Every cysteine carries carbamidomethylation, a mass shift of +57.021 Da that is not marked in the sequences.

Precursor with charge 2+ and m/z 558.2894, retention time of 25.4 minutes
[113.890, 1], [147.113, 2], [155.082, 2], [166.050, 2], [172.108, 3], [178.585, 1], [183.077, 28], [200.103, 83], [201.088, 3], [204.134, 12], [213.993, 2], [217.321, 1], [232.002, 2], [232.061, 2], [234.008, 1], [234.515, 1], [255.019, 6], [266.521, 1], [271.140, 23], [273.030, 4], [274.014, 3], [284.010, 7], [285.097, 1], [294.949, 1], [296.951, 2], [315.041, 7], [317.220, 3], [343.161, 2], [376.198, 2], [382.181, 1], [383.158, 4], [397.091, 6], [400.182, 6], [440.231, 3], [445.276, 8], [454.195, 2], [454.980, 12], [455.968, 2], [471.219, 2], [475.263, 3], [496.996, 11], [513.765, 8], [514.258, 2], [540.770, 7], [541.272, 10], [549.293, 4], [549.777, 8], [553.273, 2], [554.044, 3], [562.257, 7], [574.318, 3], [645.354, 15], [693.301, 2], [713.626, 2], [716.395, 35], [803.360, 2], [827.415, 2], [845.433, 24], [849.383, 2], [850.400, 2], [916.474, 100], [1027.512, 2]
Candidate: AQAEAAEQLGK (very high, 99%)
Modified residues: none | Formula: C46H78N14O18 | Monoisotopic mass: 1114.5619 Da | Precursor error: +2.1 ppm | Explained intensity: 73% | Bonds covered: 9 of 10 | Stretches of unproven order: A1-Q2
Marked peaks:
147.113: y1
204.134: y2
317.220: y3
445.276: y4
574.318: y5
645.354: y6
716.395: y7
845.433: y8
916.474: y9
200.103: b2
271.140: b3
400.182: b4
471.219: b5
1027.512: y10-NH3
513.765: y10-H2O²⁺
514.258: y10-NH3²⁺
183.077: b2-NH3
383.158: b4-NH3
454.195: b5-NH3
172.108: a2
549.777: precursor-NH3²⁺
201.088: int. AE
343.161: int. AEAA

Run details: Taxonomy: Homo sapiens. The method of fragmentation was HCD.